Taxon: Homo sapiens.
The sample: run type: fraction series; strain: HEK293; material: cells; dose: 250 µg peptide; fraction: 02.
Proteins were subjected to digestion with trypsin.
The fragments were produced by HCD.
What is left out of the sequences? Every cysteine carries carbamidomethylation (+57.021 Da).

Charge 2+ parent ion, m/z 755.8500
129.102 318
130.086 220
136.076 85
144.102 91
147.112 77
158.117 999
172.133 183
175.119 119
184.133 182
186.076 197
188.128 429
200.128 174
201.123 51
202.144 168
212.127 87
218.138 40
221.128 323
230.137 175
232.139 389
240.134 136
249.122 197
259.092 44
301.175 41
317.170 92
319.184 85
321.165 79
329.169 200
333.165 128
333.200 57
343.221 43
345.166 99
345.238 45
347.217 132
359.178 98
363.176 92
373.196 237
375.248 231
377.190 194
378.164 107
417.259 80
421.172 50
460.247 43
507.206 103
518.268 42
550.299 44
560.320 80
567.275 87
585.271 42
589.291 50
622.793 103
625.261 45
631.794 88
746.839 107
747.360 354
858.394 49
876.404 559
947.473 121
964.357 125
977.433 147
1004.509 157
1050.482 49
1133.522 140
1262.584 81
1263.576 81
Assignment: TFEEKQ(deam)GTEIDGR
ID confidence: 0.99
Alternative assignments: none
Modifications: deamidation on Q6
Molecular formula: C63H99N17O26
Calculated monoisotopic mass: 1509.6947 Da
Species: Homo sapiens
Residues whose order the peaks leave open: T1-F2, G7-T8, I10-D11
Peak identities:
129.102 318 ?
130.086 220 ?
136.076 85 ?
144.102 91 ?
147.112 77 ?
158.117 999 ?
172.133 183 ?
175.119 119 y1
184.133 182 ?
186.076 197 ?
188.128 429 ?
200.128 174 ?
201.123 51 ?
202.144 168 ?
212.127 87 ?
218.138 40 ?
221.128 323 a2
230.137 175 ?
232.139 389 y2
240.134 136 ?
249.122 197 b2
259.092 44 ?
301.175 41 ?
317.170 92 ?
319.184 85 ?
321.165 79 ?
329.169 200 ?
333.165 128 ?
333.200 57 ?
343.221 43 ?
345.166 99 ?
345.238 45 ?
347.217 132 ?
359.178 98 ?
363.176 92 ?
373.196 237 ?
375.248 231 ?
377.190 194 ?
378.164 107 b3
417.259 80 ?
421.172 50 ?
460.247 43 y4
507.206 103 b4
518.268 42 ?
550.299 44 ?
560.320 80 ?
567.275 87 y10^2+
585.271 42 ?
589.291 50 y5
622.793 103 y11-18^2+
625.261 45 ?
631.794 88 y11^2+
746.839 107 prec-18^2+
747.360 354 y7
858.394 49 y8-18
876.404 559 y8
947.473 121 ?
964.357 125 ?
977.433 147 ?
1004.509 157 y9
1050.482 49 ?
1133.522 140 ?
1262.584 81 y11
1263.576 81 ?